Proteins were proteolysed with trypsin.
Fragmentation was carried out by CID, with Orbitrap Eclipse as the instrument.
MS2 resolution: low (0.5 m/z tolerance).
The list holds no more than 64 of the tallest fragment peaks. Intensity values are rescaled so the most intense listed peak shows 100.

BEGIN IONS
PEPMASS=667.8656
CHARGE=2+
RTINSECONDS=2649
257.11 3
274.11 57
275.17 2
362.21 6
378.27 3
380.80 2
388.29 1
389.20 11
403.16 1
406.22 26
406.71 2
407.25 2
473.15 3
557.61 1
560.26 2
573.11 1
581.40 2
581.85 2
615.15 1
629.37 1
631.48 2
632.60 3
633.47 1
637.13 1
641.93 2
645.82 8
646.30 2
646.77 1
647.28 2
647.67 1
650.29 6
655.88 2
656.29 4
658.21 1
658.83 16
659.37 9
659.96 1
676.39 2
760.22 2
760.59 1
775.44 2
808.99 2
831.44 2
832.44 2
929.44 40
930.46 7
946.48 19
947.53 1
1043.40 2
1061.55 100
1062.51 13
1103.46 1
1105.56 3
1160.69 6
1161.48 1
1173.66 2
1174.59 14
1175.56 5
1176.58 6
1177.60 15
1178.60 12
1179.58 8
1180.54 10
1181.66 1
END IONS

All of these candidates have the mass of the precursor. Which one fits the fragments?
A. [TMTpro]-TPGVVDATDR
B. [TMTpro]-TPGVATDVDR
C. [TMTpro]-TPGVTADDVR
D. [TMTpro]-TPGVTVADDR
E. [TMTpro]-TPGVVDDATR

C, i.e. [TMTpro]-TPGVTADDVR. Number of matched b and y ions: 9 for A, 12 for B, 15 for C, 11 for D and 9 for E.

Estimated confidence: high
Fragment annotation: 274.11 = y2; 389.20 = y3; 929.44 = y9; 406.22 = b1; 659.37 = b4; 946.48 = b7; 1061.55 = b8; 1160.69 = b9; 257.11 = y2-17; 378.27 = a1; 658.83 = precursor-18(2+); 930.46 = y9 iso1; 947.53 = b7 iso1; 1062.51 = b8 iso1